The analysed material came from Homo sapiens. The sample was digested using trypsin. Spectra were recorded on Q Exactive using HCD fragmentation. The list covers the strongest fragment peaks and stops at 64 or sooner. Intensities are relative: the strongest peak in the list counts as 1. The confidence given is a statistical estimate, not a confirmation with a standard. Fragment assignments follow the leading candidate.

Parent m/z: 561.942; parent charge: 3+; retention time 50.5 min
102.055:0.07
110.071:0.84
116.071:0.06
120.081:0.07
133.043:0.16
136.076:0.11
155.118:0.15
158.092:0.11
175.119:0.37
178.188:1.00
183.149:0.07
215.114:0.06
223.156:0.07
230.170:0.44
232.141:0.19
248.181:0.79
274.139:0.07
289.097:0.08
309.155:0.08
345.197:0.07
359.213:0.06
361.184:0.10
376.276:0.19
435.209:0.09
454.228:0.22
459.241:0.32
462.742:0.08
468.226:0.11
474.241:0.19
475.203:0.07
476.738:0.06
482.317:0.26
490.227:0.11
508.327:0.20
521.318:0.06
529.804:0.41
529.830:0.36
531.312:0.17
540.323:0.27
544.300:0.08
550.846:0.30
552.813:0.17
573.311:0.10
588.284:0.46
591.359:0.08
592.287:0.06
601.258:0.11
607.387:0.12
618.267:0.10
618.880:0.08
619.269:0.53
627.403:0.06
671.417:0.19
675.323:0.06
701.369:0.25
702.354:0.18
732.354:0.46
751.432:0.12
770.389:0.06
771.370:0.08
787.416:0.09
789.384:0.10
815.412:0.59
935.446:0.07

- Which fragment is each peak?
  y1 +R 175.119
y2 +G 232.141
y3 +E 361.184
y4 +E 490.227
y5 +E 619.269
y6 +L 732.354
y7++ +H 435.209
b2 +(+229.16)-ND 459.241
b3 +E 588.284
b4 +L 701.369
b5 +N 815.412
b6++ +H 476.738
y1-NH3 158.092
y2-NH3 215.114
y5-H2O 601.258
b6-NH3 935.446
b6-NH3++ 468.226
a5 787.416
E immonium 102.055
H immonium 110.071
tag ion 230.170

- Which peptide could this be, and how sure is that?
  (+229.16)-NDELNHLEEEGR
Conf.: confident
Lower-ranked matches: none found

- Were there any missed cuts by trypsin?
  No.